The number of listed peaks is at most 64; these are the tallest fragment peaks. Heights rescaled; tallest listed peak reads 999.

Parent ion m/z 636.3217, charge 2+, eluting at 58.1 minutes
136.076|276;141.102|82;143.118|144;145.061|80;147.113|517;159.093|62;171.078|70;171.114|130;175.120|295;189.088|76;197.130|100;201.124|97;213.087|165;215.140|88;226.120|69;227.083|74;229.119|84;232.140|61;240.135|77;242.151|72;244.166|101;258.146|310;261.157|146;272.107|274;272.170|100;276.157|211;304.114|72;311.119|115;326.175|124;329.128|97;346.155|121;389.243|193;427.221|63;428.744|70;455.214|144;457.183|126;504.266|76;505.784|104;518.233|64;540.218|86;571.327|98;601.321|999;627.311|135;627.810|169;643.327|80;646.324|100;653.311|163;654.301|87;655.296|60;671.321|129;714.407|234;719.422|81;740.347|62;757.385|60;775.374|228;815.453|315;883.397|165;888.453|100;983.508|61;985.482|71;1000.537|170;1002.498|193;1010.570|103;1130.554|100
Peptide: C[Pyro-carbamidomethyl]KGQTLPDIEK
Chance of being right: 0.75
Also possible: something else, probability 0.25
Matched peaks: y1 147.11, int(TL-H2O) 197.13, int(DI-CO) 201.12, int(PD) 213.09, int(TL) 215.14, int(DI) 229.12, y2-H2O 258.15, b2 272.11, y2 276.16, b3-H2O 311.12, int(LPD) 326.18, b3 329.13, y3 389.24, int(TLPD) 427.22, int(PDIE) 455.21, b4 457.18, y4 504.27, y5 601.32, parent-H2O^2+ 627.31, parent-NH3^2+ 627.81, a6 643.33, b6-H2O 653.31, b6 671.32, y6 714.41, y7 815.45, b8 883.40, y9-NH3 983.51, y9 1000.54

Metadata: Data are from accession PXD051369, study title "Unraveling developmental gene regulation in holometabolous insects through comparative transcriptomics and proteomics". Source organism: Bombyx mori. Experimental condition: material: whole animal; time: pupa, day 3 post-pupation; stage: pupa. Proteolysis was carried out with trypsin. Tandem mass spectra were obtained on Orbitrap Exploris 480 by means of HCD fragmentation.